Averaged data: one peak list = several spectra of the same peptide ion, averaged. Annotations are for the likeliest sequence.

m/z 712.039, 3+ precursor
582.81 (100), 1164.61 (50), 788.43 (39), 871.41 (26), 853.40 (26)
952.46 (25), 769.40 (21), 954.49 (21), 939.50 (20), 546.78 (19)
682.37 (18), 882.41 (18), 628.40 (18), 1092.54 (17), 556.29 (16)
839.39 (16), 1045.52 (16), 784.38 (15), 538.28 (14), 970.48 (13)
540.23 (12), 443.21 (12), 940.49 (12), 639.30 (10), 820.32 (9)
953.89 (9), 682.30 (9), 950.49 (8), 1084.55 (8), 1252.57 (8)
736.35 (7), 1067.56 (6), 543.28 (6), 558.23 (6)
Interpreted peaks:
682.37,y6
769.40,y7 +S
939.50,y9 +GL
1164.61,y11 +PQ
582.81,y11 2+
443.21,b4
556.29,b5 +I
784.38,b7 +NN
871.41,b8 +S
970.48,b9 +V
538.28,b5-H2O
853.40,b8-H2O
952.46,b9-H2O
940.49,y9 M+1
Possible peptides:
  EAIEINNSVPQGLSSSIFTK (confidence 0.99)
PTMs: none

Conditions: organism=Zea mays. MS2 fragmentation method: CID.